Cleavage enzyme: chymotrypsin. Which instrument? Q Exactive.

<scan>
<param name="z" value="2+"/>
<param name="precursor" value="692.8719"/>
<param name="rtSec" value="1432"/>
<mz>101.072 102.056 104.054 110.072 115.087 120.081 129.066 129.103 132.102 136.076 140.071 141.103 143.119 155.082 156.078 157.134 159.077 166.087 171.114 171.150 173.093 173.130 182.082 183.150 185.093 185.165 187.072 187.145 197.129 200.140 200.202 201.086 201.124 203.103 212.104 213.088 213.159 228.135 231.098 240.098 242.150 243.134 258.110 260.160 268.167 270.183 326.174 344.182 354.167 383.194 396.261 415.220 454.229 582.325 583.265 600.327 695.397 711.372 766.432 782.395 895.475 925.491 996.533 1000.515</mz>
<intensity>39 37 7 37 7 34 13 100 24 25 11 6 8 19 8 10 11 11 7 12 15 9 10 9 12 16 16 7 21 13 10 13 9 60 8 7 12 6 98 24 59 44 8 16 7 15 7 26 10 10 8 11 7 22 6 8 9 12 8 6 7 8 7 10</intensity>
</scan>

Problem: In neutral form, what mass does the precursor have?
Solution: 1383.729 Da, obtained as 2 × (m/z − 1.00728).

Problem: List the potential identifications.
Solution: TELAKGPLDAEQL
Reliability: 0.99
Could also be: none in contention

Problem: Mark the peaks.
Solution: y1 (132.102), y2 (260.160), b2 (231.098), b3 (344.182), b4 (415.220), b6 (600.327), b9 (925.491), b10 (996.533), y2-H2O (242.150), y2-NH3 (243.134), b2-H2O (213.088), b3-H2O (326.174), b6-H2O (582.325), a2 (203.103), GPL internal (268.167), GPLD internal (383.194), KGPL internal (396.261), Q immonium (101.072), E immonium (102.056)